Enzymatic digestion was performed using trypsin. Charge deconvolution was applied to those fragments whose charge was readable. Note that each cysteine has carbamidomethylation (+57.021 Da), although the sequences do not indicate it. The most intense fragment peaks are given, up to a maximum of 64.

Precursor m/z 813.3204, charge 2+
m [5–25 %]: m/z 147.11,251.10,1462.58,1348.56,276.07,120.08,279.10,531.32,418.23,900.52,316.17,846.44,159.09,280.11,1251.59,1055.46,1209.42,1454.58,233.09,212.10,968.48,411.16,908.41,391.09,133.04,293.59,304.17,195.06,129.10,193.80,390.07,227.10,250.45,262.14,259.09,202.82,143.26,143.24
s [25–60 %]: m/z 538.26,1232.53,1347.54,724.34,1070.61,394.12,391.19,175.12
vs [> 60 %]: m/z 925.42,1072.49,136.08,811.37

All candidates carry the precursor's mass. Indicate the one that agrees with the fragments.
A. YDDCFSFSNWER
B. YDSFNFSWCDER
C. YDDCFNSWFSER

Final answer: C, YDDCFNSWFSER. How many b and y ions match? 9 for A, 5 for B and 12 for C.

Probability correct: 0.99
Peak identities: 175.12: y1; 304.17: y2; 391.19: y3; 538.26: y4; 724.34: y5; 811.37: y6; 925.42: y7; 1072.49: y8; 1347.54: y10; 1462.58: y11; 279.10: b2; 394.12: b3; 1055.46: y8-NH3; 251.10: a2; 276.07: int DC; 391.09: int DDC; 120.08: immonium F; 133.04: immonium C(cam); 136.08: immonium Y; 159.09: immonium W